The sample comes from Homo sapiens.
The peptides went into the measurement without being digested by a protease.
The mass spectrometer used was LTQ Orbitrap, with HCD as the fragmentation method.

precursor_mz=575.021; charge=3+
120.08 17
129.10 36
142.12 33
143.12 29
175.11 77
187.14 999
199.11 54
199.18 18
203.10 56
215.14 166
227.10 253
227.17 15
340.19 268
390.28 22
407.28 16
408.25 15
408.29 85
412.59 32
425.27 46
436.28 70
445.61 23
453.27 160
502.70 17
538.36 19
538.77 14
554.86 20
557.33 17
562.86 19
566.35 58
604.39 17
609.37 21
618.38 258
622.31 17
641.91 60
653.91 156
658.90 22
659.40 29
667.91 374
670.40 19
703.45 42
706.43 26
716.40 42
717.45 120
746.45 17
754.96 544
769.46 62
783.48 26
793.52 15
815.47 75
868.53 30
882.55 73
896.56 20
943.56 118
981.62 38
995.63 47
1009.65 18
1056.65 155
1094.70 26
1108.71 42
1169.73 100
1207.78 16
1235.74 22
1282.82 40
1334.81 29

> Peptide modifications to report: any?
No modifications to list.

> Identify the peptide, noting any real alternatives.
TIPEIIIKVRGTQVVG [high, 99%]

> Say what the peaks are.
* 175.11 = y2
* 187.14 = a2
* 199.11 = internal PE-CO
* 199.18 = internal II-CO
* 215.14 = b2
* 227.10 = internal PE
* 227.17 = internal II
* 340.19 = internal IPE
* 453.27 = internal IPEI
* 566.35 = internal PEIII
* 641.91 = y12++
* 706.43 = y13++
* 716.40 = y7
* 746.45 = y14-NH3++
* 754.96 = y14++
* 815.47 = y8
* 943.56 = y9
* 1056.65 = y10
* 1169.73 = y11
* 1282.82 = y12